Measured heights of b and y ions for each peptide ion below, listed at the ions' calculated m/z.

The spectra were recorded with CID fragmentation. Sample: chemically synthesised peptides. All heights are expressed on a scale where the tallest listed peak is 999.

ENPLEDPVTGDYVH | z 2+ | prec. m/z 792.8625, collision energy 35
[341.146]=10 b3
[418.208]=30 y3
[454.230]=30 b4
[533.235]=20 y4
[566.251]=50 y10++
[583.272]=70 b5
[590.257]=110 y5
[671.320]=999 y12++
[691.305]=170 y6
[698.299]=70 b6
[728.341]=20 y13++
[887.426]=460 y8
[894.420]=50 b8
[995.468]=30 b9
[1002.453]=430 y9
[1052.490]=20 b10
[1131.495]=140 y10
[1167.516]=10 b11
[1244.579]=20 y11
[1341.632]=60 y12
[1429.648]=10 b13

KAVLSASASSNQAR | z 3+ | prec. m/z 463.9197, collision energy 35
[175.119]=20 y1
[246.156]=60 y2
[288.148]=20 y5++
[329.200]=20 b7++
[331.664]=70 y6++
[364.719]=40 b8++
[367.183]=20 y7++
[374.215]=30 y3
[408.235]=90 b9++
[410.699]=20 y8++
[412.292]=20 b4
[446.218]=90 y9++
[451.751]=999 b10++
[488.258]=90 y4
[508.772]=10 b11++
[570.361]=30 b6
[572.801]=90 b12++
[575.290]=80 y5
[608.320]=30 b13++
[657.393]=30 b7
[662.322]=90 y6
[728.430]=50 b8

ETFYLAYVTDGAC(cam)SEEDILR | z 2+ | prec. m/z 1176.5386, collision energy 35
[401.287]=30 y3
[516.314]=60 y4
[541.229]=10 b4
[645.357]=90 y5
[654.313]=30 b5
[725.350]=100 b6
[774.399]=80 y6
[861.431]=270 y7
[888.414]=170 b7
[906.428]=10 y16++
[987.482]=300 b8
[1021.462]=509 y8
[1061.494]=30 y18++
[1088.530]=110 b9
[1092.499]=140 y9
[1112.017]=20 y19++
[1149.521]=490 y10
[1203.557]=50 b10
[1260.578]=40 b11
[1264.547]=400 y11
[1331.615]=160 b12
[1365.595]=999 y12
[1464.663]=480 y13
[1491.646]=60 b13
[1578.678]=20 b14
[1627.727]=320 y14
[1698.764]=160 y15
[1707.721]=20 b15
[1811.848]=40 y16
[1836.763]=30 b16

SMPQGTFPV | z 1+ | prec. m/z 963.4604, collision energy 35
[362.207]=12 y3
[602.260]=71 b6
[745.388]=952 y7
[749.329]=999 b7
[846.381]=47 b8

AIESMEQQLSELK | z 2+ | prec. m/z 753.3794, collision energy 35
[260.197]=220 y2
[314.171]=100 b3
[389.239]=270 y3
[401.203]=120 b4
[476.271]=999 y4
[487.761]=20 y8++
[532.244]=100 b5
[553.282]=20 y9++
[589.356]=350 y5
[596.798]=40 y10++
[661.286]=899 b6
[717.414]=370 y6
[717.861]=150 y12++
[789.345]=180 b7
[845.473]=539 y7
[917.403]=280 b8
[974.515]=859 y8
[1030.487]=799 b9
[1105.556]=220 y9
[1117.519]=370 b10
[1192.588]=659 y10
[1246.562]=270 b11
[1321.630]=200 y11
[1359.646]=470 b12

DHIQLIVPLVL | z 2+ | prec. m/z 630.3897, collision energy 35
[231.170]=30 y2
[441.307]=470 y4
[458.766]=40 b8++
[494.236]=80 b4
[515.308]=130 b9++
[540.376]=220 y5
[564.842]=999 b10++
[607.320]=20 b5
[720.404]=210 b6
[819.472]=480 b7
[916.525]=10 b8
[1029.609]=110 b9
[1128.678]=20 b10

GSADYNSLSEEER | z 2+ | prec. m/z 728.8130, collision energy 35
[304.162]=80 y2
[331.125]=80 b4
[433.204]=150 y3
[494.188]=190 b5
[562.247]=220 y4
[563.754]=110 y9++
[608.231]=120 b6
[621.268]=40 y10++
[649.279]=999 y5
[656.786]=110 y11++
[695.263]=50 b7
[700.302]=450 y12++
[762.363]=280 y6
[808.347]=140 b8
[849.395]=509 y7
[895.379]=50 b9
[963.438]=500 y8
[1024.422]=50 b10
[1126.501]=190 y9
[1153.464]=30 b11
[1241.528]=80 y10
[1282.507]=50 b12

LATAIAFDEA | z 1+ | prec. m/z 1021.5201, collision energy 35
[334.124]=20 y3
[357.213]=40 b4
[470.297]=180 b5
[481.193]=20 y4
[541.334]=230 b6
[552.230]=110 y5
[665.314]=160 y6
[688.403]=320 b7
[736.351]=60 y7
[803.430]=529 b8
[837.399]=150 y8
[932.472]=999 b9

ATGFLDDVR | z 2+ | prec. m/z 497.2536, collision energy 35
[173.092]=150 b2
[175.119]=60 y1
[230.114]=20 b3
[274.187]=500 y2
[309.166]=10 y5++
[377.182]=200 b4
[382.701]=50 y6++
[389.214]=100 y3
[411.211]=170 y7++
[461.735]=340 y8++
[490.266]=30 b5
[504.241]=380 y4
[605.293]=60 b6
[617.325]=879 y5
[720.320]=250 b7
[764.394]=140 y6
[819.388]=50 b8
[821.415]=999 y7

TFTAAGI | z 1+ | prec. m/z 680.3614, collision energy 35
[249.123]=45 b2
[260.160]=45 y3
[331.198]=68 y4
[350.171]=45 b3
[421.208]=159 b4
[432.245]=329 y5
[492.245]=999 b5
[549.267]=613 b6
[579.314]=23 y6

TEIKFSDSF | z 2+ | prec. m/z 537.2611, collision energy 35
[166.086]=80 y1
[231.098]=470 b2
[253.118]=80 y2
[344.182]=130 b3
[353.692]=50 b6++
[368.145]=30 y3
[422.216]=20 y7++
[455.177]=150 y4
[472.277]=40 b4
[602.246]=100 y5
[619.345]=40 b5
[706.377]=100 b6
[730.341]=300 y6
[821.404]=120 b7
[843.425]=999 y7
[908.436]=250 b8
[972.467]=10 y8

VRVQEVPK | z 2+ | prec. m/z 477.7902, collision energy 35
[147.113]=30 y1
[244.166]=470 y2
[256.177]=10 b2
[306.677]=10 b5++
[343.234]=170 y3
[355.245]=10 b3
[356.211]=20 b6++
[404.737]=20 b7++
[483.304]=20 b4
[612.346]=360 b5
[699.404]=30 y6
[711.415]=999 b6

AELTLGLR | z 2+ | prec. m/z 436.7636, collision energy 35
[175.119]=40 y1
[201.087]=500 b2
[288.203]=60 y2
[314.171]=240 b3
[336.724]=120 y6++
[345.224]=519 y3
[401.245]=20 y7++
[415.219]=170 b4
[458.309]=260 y4
[528.303]=250 b5
[559.356]=549 y5
[585.324]=20 b6
[672.440]=999 y6
[698.408]=50 b7